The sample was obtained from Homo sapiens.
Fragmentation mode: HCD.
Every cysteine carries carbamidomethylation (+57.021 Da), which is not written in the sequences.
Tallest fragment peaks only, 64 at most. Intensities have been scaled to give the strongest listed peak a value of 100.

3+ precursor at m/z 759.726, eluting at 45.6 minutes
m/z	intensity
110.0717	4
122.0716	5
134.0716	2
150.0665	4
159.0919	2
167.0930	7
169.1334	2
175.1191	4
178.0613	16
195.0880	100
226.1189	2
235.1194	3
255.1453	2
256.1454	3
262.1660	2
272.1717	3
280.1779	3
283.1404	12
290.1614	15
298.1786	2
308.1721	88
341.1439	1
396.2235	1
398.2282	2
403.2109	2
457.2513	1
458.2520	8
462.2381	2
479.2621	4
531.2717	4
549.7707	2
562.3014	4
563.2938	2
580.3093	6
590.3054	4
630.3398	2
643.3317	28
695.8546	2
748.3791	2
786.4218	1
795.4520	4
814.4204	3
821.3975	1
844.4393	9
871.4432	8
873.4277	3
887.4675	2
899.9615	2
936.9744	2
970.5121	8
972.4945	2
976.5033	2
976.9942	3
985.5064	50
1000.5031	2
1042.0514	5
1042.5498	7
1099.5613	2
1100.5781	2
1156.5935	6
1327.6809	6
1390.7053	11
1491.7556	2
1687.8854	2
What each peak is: y1 +R (175.12) | y3 +PW (458.25) | y5 +GQ (643.33) | y7 +LD (871.44) | y8 +V (970.51) | y9 +W (1156.59) | y11 +PH (1390.71) | y11++ (695.85) | y12 +T (1491.76) | y14 +PV (1687.89) | y14++ (844.44) | y16++ +GQ (936.97) | y17++ +P (985.51) | y18++ +I (1042.05) | b2 +GH (195.09) | b3 +I (308.17) | b6 +PGQ (590.31) | b8 +PV (786.42) | b9 +T (887.47) | y15-NH3++ (899.96) | y17-H2O++ (976.50) | y17-NH3++ (976.99) | b3-H2O (290.16) | a2 (167.09) | a3 (280.18) | QP internal (226.12) | PH internal (235.12) | PGQ internal (283.14) | PVT internal (298.18) | IPGQ internal (396.22) | PGQPV internal (479.26) | PGQPVT internal (580.31) | PHWVLD internal (748.38) | imm(H) (110.07) | imm(W) (159.09) | y18++ 13C (1042.55)
Candidates:
1. GHIPGQPVTPHWVLDGQPWR | secure, 98%
Modified residues: none
Formula: C106H153N31O26
Explained intensity: 83%
Protein match: Disintegrin and metalloproteinase domain-containing protein 33 (ADAM33, Q9BZ11)
Protein positions: 33-52
Precursor neutral mass: 2276.156 Da